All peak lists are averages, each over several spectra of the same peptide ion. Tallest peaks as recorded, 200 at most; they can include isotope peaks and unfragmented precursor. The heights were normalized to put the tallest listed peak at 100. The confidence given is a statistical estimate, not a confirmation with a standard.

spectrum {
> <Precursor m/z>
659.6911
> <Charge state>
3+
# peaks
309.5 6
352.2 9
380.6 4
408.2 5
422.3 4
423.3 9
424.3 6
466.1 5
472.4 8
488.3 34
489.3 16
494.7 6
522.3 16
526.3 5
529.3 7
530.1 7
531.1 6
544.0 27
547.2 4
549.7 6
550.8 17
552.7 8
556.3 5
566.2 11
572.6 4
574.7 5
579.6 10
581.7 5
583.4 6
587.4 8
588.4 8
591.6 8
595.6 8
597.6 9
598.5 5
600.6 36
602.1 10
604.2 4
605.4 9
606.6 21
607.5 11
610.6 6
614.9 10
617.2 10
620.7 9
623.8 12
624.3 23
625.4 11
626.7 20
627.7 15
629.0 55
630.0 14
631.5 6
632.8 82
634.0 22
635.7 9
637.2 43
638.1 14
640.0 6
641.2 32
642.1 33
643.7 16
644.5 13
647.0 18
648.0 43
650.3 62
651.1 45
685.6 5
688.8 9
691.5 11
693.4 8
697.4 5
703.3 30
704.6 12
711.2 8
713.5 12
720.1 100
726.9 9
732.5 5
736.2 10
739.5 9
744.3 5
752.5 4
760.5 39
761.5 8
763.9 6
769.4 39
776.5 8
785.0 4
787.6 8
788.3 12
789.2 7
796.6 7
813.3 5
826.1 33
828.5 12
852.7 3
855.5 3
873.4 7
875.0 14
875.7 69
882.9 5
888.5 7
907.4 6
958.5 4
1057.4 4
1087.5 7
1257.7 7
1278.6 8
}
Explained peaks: 408.2 y3 +M(ox)NK, 606.6 y5 +VV, 703.3 y6 +P, 760.5 y7 +G, 691.5 y12++, 720.1 y13++ +G, 769.4 y14++ +V, 826.1 y15++ +L, 875.7 y16++ +V, 617.2 y17+++ +V, 736.2 b14++, 588.4 y5-H2O, 855.5 y8-H2O, 422.3 b4-H2O, 693.4 b7-H2O, 544.0 b10-H2O++, 600.6 b11-H2O++, 629.0 b12-H2O++, 423.3 b4-NH3 or y11+++, 607.5 y5 isotope, 761.5 y7 isotope
Ranking:
- QVVLVGDHQQLGPVVM(ox)NK	0.99
Explained intensity: 33%; Protein match: ATP-dependent helicase upf1 (upf1, Q09820)

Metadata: The sample comes from Schizosaccharomyces pombe. MS/MS fragmentation: CID. Expect fragment mass errors of up to 0.5 m/z.